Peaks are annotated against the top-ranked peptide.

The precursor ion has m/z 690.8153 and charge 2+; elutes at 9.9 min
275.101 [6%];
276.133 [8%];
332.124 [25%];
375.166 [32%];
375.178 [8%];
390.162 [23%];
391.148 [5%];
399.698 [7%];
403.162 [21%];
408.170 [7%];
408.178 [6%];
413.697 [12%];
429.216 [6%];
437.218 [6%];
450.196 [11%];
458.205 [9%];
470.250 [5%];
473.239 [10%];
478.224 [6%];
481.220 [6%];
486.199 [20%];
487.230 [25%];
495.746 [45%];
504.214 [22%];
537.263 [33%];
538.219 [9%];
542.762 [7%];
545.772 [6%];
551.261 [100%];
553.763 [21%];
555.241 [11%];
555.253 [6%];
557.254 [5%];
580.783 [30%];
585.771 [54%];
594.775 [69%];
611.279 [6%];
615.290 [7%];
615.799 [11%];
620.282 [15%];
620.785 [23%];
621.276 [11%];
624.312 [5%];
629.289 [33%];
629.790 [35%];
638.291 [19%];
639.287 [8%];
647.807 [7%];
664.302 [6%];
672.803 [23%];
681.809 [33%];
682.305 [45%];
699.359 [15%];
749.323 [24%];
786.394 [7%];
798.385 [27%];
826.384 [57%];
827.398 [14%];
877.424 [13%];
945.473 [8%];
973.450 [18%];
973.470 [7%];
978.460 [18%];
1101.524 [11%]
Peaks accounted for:
  408.170 y4
  555.241 y5
  749.323 y7
  375.166 y7²⁺
  877.424 y8
  978.460 y9
  553.763 y11²⁺
  275.101 b2
  332.124 b3
  403.162 b4
  504.214 b5
  826.384 b8
  413.697 b8²⁺
  973.450 b9
  487.230 b9²⁺
  1101.524 b10
  551.261 b10²⁺
  594.775 b11²⁺
  638.291 b12²⁺
  390.162 y4-H2O
  391.148 y4-NH3
  538.219 y5-NH3
  481.220 y9-NH3²⁺
  486.199 b5-H2O
  478.224 b9-H2O²⁺
  585.771 b11-H2O²⁺
  629.289 b12-H2O²⁺
  798.385 a8
  681.809 parent-H2O²⁺
  682.305 parent-NH3²⁺
  276.133 int FQ
  450.196 int FQSS
  470.250 int KGHF
  629.790 b12-H2O²⁺ 13C
Best match: (pyro)-QYGATKGHFQSSS
Conf.: secure
Also possible: none close
PTMs: cyclisation to pyroglutamate on the N-terminus; Precursor mass error: +3.9 ppm; Matched intensity: 70%; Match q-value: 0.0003; Stretches of unproven order: Q1-Y2, G7-H8

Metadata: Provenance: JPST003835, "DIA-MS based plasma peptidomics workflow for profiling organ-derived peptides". Material from Mus musculus was analysed. Recorded for this sample: material: muscle; extract: endogenous peptide extract. These are peptides measured without any protease digest. The instrument in this experiment was timsTOF HT.